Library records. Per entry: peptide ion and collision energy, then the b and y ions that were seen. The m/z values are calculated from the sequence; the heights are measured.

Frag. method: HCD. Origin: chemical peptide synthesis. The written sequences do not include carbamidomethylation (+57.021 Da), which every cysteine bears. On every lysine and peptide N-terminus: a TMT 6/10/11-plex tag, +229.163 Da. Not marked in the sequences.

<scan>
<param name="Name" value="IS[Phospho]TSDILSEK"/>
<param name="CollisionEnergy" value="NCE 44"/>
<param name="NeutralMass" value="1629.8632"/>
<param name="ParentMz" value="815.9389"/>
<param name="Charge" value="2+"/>
<peak_mz>343.2543 376.2757 505.3183 592.3503 705.4344 818.5185 933.5454</peak_mz>
<h>82 100 26 62 24 23 4</h>
<label>"b1" "y1" "y2" "y3" "y4" "y5" "y6"</label>
</scan>

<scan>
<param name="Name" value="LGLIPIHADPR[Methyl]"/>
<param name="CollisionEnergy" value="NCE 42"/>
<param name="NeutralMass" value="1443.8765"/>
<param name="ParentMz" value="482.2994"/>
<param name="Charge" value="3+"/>
<peak_mz>189.1346 286.1874 305.1588 343.2543 400.2757 513.3598 609.3104 626.4438 723.4966 836.5807</peak_mz>
<h>21 100 1 5 27 47 2 25 1 2</h>
<label>"y1" "y2" "y5 2+" "b1" "b2" "b3" "y5" "b4" "b5" "b6"</label>
</scan>

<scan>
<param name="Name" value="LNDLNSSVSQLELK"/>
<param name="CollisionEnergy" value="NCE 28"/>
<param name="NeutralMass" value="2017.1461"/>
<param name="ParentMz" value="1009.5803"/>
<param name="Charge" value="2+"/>
<peak_mz>343.2543 376.2757 457.2972 489.3598 572.3242 618.4024 685.4082 731.4865 799.4511 859.5450 886.4832 946.5771 973.5152 1045.6455 1072.5836 1132.6775 1159.6156 1219.7096 1287.6742 1333.7524 1400.7583 1446.8365 1529.8009 1561.8635 1642.8849 1675.9064</peak_mz>
<h>30 62 18 53 100 27 27 22 25 7 17 31 15 8 22 10 7 15 10 18 12 40 18 5 10 6</h>
<label>"b1" "y1" "b2" "y2" "b3" "y3" "b4" "y4" "b5" "y5" "b6" "y6" "b7" "y7" "b8" "y8" "b9" "y9" "b10" "y10" "b11" "y11" "b12" "y12" "b13" "y13"</label>
</scan>

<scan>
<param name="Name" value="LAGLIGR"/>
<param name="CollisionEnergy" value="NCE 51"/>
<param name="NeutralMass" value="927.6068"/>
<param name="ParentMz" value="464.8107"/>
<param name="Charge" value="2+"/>
<peak_mz>175.1190 232.1404 343.2543 345.2245 414.2914 458.3085 471.3128 515.3300 584.3969 586.3671</peak_mz>
<h>52 14 36 6 46 2 100 4 12 8</h>
<label>"y1" "y2" "b1" "y3" "b2" "y4" "b3" "y5" "b4" "y6"</label>
</scan>

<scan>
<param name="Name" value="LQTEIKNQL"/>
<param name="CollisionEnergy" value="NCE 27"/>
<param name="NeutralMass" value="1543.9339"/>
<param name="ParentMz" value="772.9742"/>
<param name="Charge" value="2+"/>
<peak_mz>343.2543 471.3128 572.3605 586.3762 601.8508 643.3976 701.4031 707.4269 731.4613 814.4872 844.5453 973.5880 1074.6356 1202.6942</peak_mz>
<h>54 30 14 36 4 31 25 100 24 21 23 10 17 31</h>
<label>"b1" "b2" "b3" "b6 2+" "y8 2+" "b7 2+" "b4" "b8 2+" "y4" "b5" "y5" "y6" "y7" "y8"</label>
</scan>

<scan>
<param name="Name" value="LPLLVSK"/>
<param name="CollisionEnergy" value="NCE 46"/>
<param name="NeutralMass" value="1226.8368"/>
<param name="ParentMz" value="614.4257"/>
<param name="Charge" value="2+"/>
<peak_mz>343.2543 376.2757 440.3070 463.3078 553.3911 562.3762 666.4752 675.4603 765.5436 788.5443 885.5970</peak_mz>
<h>100 42 16 95 32 54 20 37 4 12 40</h>
<label>"b1" "y1" "b2" "y2" "b3" "y3" "b4" "y4" "b5" "y5" "y6"</label>
</scan>

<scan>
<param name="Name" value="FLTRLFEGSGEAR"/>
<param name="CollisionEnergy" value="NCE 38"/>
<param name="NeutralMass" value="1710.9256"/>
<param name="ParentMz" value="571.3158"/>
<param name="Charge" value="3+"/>
<peak_mz>175.1190 246.1561 374.2394 377.2386 430.7814 432.2201 490.3227 504.3156 519.2521 568.8369 576.2736 591.3704 597.3477 611.8124 640.8636 668.3544 669.3744 705.3162 733.8957 769.4142 852.3846 965.4687</peak_mz>
<h>30 100 15 10 1 5 17 3 6 18 43 7 5 4 7 12 25 20 91 19 18 10</h>
<label>"y1" "y2" "b4 2+" "b1" "b5 2+" "y4" "b2" "b6 2+" "y5" "b7 2+" "y6" "b3" "b8 2+" "y11 2+" "b9 2+" "y12 2+" "b10 2+" "y7" "b11 2+" "b12 2+" "y8" "y9"</label>
</scan>

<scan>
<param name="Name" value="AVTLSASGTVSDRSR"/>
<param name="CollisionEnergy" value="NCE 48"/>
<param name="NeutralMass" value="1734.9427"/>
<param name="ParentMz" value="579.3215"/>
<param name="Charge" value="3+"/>
<peak_mz>175.1190 209.6297 262.1510 267.1432 301.2073 310.6592 360.1934 400.2757 410.7172 418.2521 439.2279 482.7440 501.3234 518.2625 561.7785 614.4075 618.3206 620.3110 668.8444 701.4395 772.4766 859.5087 916.5301</peak_mz>
<h>35 36 38 1 64 2 3 75 3 20 3 2 100 2 2 36 2 2 2 23 4 2 1</h>
<label>"y1" "y3 2+" "y2" "y4 2+" "b1" "y5 2+" "y6 2+" "b2" "y7 2+" "y3" "y8 2+" "y9 2+" "b3" "y10 2+" "y11 2+" "b4" "y12 2+" "y5" "y13 2+" "b5" "b6" "b7" "b8"</label>
</scan>

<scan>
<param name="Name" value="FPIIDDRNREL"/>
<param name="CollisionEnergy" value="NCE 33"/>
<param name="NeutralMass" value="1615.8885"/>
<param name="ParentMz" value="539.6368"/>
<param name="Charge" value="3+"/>
<peak_mz>132.1019 344.1985 377.2386 401.7119 474.2914 531.2885 543.8109 587.3754 620.8359 700.4595 815.4865 930.5134</peak_mz>
<h>1 17 15 100 1 2 2 10 7 1 23 2</h>
<label>"y1" "y5 2+" "b1" "y6 2+" "b2" "y4" "b7 2+" "b3" "y10 2+" "b4" "b5" "b6"</label>
</scan>

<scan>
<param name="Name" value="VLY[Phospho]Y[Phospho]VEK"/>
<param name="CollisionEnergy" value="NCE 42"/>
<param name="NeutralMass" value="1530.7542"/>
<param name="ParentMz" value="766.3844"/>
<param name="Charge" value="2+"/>
<peak_mz>329.2386 376.2757 442.3227 505.3183 604.3867 685.3524 847.4164 928.3820 1027.4504 1090.4460 1156.4930 1203.5302</peak_mz>
<h>100 88 45 34 17 25 8 12 6 4 5 5</h>
<label>"b1" "y1" "b2" "y2" "y3" "b3" "y4" "b4" "b5" "y5" "b6" "y6"</label>
</scan>

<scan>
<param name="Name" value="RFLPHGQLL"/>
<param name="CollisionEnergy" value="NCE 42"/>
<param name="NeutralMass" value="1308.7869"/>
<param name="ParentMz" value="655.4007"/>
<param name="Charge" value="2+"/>
<peak_mz>132.1019 245.1860 372.2419 386.2713 440.7714 469.2821 533.3114 567.3250 589.8535 646.4238 664.3777 743.4766 880.5355 937.5569</peak_mz>
<h>9 9 35 28 53 100 65 12 6 33 4 8 9 8</h>
<label>"y1" "y2" "b4 2+" "b1" "b5 2+" "b6 2+" "b7 2+" "y5" "b8 2+" "b3" "y6" "b4" "b5" "b6"</label>
</scan>

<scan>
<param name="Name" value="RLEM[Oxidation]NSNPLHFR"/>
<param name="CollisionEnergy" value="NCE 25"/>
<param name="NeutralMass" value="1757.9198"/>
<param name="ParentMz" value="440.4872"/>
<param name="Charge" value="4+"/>
<peak_mz>175.1190 230.1268 314.7026 322.1874 335.1952 392.2166 445.2418 459.2463 479.9205 488.7578 545.7793 572.3303 594.3057 650.8477 669.3831</peak_mz>
<h>5 9 1 9 12 1 11 62 1 10 100 7 3 4 8</h>
<label>"y1" "y3 2+" "b3 2+" "y2" "y5 2+" "y6 2+" "b5 2+" "y3" "b10 3+" "b6 2+" "b7 2+" "y4" "b8 2+" "b9 2+" "y5"</label>
</scan>

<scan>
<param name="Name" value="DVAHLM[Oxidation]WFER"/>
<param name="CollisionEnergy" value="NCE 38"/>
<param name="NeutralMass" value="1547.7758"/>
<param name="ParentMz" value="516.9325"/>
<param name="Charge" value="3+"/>
<peak_mz>175.1190 304.1616 326.6844 345.1971 383.2265 444.2656 451.2299 456.7442 515.3027 517.7474 549.7838 637.3093 652.3616 765.4457 784.3447 897.4287</peak_mz>
<h>17 3 49 12 11 24 11 10 100 2 1 27 20 2 7 3</h>
<label>"y1" "y2" "b4 2+" "b1" "b5 2+" "b2" "y3" "b6 2+" "b3" "y7 2+" "b7 2+" "y4" "b4" "b5" "y5" "y6"</label>
</scan>

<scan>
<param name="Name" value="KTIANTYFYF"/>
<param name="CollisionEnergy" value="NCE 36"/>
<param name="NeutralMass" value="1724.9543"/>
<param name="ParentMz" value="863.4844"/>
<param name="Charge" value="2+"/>
<peak_mz>166.0863 329.1496 493.8236 544.3474 587.4281 625.8791 688.4758 699.4133 780.9449 801.5599 872.5970 986.6399 1087.6876 1250.7509 1397.8193</peak_mz>
<h>3 9 48 100 8 56 8 16 2 7 8 15 13 9 3</h>
<label>"y1" "y2" "b5 2+" "b6 2+" "b1" "b7 2+" "b2" "b8 2+" "b9 2+" "b3" "b4" "b5" "b6" "b7" "b8"</label>
</scan>